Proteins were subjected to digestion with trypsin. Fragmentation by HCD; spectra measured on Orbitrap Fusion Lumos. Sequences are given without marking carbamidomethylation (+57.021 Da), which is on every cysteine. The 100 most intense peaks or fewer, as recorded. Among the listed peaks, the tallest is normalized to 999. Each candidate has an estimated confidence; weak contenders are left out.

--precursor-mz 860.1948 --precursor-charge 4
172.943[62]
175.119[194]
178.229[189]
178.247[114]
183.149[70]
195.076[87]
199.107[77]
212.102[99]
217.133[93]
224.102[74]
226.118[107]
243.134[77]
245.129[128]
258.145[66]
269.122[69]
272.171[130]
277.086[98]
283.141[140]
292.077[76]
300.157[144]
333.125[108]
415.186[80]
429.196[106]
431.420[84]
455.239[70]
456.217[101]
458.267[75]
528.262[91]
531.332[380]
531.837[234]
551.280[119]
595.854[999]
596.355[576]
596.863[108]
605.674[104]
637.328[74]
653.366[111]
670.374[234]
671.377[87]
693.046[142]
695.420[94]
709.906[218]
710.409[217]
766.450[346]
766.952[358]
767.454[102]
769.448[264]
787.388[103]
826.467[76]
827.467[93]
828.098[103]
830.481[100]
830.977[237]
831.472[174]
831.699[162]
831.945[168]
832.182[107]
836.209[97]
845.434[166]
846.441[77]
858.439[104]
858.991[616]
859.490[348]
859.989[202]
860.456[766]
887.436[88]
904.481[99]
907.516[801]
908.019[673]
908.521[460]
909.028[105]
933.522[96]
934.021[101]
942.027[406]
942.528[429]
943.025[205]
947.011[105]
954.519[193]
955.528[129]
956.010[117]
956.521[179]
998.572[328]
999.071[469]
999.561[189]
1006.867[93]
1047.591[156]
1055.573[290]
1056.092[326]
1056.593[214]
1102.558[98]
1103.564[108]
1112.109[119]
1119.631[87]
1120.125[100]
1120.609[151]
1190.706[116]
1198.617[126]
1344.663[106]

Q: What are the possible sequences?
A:
1. KIGELEVGQM[Oxidation]ENIS[Phospho]PGQIIDEPIRPVNIPR, confident

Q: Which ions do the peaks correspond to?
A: 595.854 y10²⁺, 907.516 y16²⁺, 908.019 y16²⁺ isotope, 596.355 y10²⁺ isotope, 999.071 y18-H3PO4²⁺ isotope, 908.521 y16²⁺ 2nd isotope, 942.528 y17-H3PO4²⁺ isotope, 942.027 y17-H3PO4²⁺, 531.332 y9²⁺, 766.952 y13²⁺ isotope, 766.450 y13²⁺, 998.572 y18-H3PO4²⁺, 769.448 b7, 531.837 y9²⁺ isotope, 670.374 b6, 709.906 y12²⁺, 710.409 y12²⁺ isotope, 943.025 y17-H3PO4²⁺ 2nd isotope, 175.119 y1, 954.519 b9, 300.157 internal-IGE, 283.141 internal-PGQ, 272.171 y2, 955.528 b9 isotope, 551.280 b10²⁺, 1190.706 y10, 653.366 y11²⁺, 333.125 internal-GQM[Oxidation], 429.196 internal-GELE, 909.028 y16²⁺ 3rd isotope, 767.454 y13²⁺ 2nd isotope, 830.481 y14²⁺, 277.086 internal-M[Oxidation]E, 695.420 y6, 671.377 b6 isotope, 243.134 internal-EL, 826.467 b8

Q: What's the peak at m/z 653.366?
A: You are looking at y11²⁺ at m/z 653.366, which corresponds to the last 11 residues (DEPIRPVNIPR), charge 2+.

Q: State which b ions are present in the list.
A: b6, b7, b8, b9 and b10.